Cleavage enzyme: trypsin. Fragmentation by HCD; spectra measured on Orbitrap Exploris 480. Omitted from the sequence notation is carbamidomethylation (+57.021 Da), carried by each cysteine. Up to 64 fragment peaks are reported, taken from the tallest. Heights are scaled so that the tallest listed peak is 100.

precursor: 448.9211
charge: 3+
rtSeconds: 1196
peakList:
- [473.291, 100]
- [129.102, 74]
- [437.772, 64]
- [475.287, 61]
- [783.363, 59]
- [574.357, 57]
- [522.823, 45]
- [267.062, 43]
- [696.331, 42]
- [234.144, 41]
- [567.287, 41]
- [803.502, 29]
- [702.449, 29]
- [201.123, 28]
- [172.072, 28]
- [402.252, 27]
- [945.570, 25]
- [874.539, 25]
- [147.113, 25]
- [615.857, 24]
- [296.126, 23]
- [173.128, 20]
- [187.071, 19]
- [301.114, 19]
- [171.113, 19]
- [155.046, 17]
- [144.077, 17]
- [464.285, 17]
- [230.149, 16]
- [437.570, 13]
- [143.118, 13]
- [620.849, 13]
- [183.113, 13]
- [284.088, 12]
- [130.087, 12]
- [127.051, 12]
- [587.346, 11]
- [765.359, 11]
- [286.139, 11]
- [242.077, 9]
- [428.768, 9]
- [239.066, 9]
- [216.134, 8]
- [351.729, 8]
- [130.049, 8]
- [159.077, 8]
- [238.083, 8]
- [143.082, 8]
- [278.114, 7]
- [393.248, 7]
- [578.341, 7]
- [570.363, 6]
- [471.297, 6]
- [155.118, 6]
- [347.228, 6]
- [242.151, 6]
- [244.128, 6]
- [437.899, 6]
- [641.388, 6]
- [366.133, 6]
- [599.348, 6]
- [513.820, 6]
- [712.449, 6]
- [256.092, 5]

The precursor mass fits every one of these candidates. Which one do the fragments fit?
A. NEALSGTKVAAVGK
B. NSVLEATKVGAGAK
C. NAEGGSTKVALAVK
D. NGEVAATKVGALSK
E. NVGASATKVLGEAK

Option D. Tally of matched b and y ions: 2 for A, 2 for B, 2 for C, 18 for D and 2 for E.

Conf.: 99%
Peaks accounted for: 473.291 [y10^2] | 129.102 [y1-H2O] | 437.772 [y9^2] | 475.287 [y5] | 574.357 [y6] | 522.823 [y11^2] | 234.144 [y2] | 803.502 [y8] | 702.449 [y7] | 201.123 [y4-NH3^2] | 172.072 [b2] | 402.252 [y8^2] | 945.570 [y10] | 874.539 [y9] | 147.113 [y1] | 615.857 [y13^2] | 187.071 [int. GE] | 301.114 [b3] | 171.113 [int. VA] | 155.046 [b2-NH3] | 144.077 [a2] | 464.285 [y10-H2O^2] | 230.149 [int. TK] | 143.118 [int. VA-CO] | 284.088 [b3-NH3] | 130.087 [y1-NH3] | 587.346 [y12^2] | 286.139 [int. GEV] | 428.768 [y9-H2O^2] | 216.134 [y2-H2O] | 351.729 [y7^2] | 159.077 [int. GE-CO] | 143.082 [int. AA] | 393.248 [y8-H2O^2] | 578.341 [y12-H2O^2] | 347.228 [y3] | 242.151 [int. VAA] | 244.128 [int. AAT] | 513.820 [y11-H2O^2]